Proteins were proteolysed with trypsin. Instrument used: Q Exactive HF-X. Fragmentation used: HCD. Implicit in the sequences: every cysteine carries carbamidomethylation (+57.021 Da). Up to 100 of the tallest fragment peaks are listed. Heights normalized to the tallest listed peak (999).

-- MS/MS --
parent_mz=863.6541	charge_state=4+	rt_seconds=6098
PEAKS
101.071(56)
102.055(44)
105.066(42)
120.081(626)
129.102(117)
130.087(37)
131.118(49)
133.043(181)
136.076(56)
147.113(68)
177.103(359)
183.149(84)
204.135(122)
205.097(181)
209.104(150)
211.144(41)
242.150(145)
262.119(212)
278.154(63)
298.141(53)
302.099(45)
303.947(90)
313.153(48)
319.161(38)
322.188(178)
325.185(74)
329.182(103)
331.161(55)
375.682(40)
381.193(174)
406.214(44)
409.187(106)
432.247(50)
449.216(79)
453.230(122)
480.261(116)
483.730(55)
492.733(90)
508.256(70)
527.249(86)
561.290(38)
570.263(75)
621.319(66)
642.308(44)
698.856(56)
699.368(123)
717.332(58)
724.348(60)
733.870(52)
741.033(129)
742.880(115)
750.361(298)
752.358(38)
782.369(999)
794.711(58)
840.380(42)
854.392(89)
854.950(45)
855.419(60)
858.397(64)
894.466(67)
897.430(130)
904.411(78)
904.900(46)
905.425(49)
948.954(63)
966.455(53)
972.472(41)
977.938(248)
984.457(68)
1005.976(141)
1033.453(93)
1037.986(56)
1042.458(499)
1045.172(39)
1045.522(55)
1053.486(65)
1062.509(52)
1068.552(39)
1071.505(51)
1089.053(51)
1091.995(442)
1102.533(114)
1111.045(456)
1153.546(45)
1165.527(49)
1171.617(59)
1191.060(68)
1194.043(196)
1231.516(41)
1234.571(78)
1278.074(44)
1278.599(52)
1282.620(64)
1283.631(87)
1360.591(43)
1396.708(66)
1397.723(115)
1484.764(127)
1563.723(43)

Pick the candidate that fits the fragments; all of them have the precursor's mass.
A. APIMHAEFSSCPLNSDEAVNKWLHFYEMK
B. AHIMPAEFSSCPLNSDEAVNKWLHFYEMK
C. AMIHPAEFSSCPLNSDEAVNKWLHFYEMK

(B)
b and y ions that find a matching peak: 24 for A, 27 for B and 25 for C.

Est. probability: 0.99
Peak identities: 102.06 is E immonium | 120.08 is F immonium | 129.10 is y_1-H2O | 130.09 is y_1-NH3 | 133.04 is C(cam) immonium | 136.08 is Y immonium | 147.11 is y_1 | 209.10 is b_2 | 278.15 is y_2 | 298.14 is PAE internal | 322.19 is b_3 | 325.19 is PLN internal | 375.68 is b_7^2+ | 449.22 is b_8^2+ | 453.23 is b_4 | 483.73 is b_9-H2O^2+ | 492.73 is b_9^2+ | 527.25 is b_10-H2O^2+ | 570.26 is y_4 | 621.32 is b_6 | 717.33 is y_5 | 741.03 is y_18^3+ | 750.36 is b_7 | 854.39 is y_6 | 897.43 is b_8 | 905.43 is y_14^2+ | 948.95 is y_15^2+ | 966.46 is b_9-H2O | 984.46 is b_9 | 1005.98 is y_16^2+ | 1053.49 is b_10-H2O | 1062.51 is y_17^2+ | 1071.51 is b_10 | 1102.53 is y_18-NH3^2+ | 1111.05 is y_18^2+ | 1153.55 is y_8 | 1191.06 is y_19^2+ | 1231.52 is b_11 | 1234.57 is y_20^2+ | 1278.07 is y_21^2+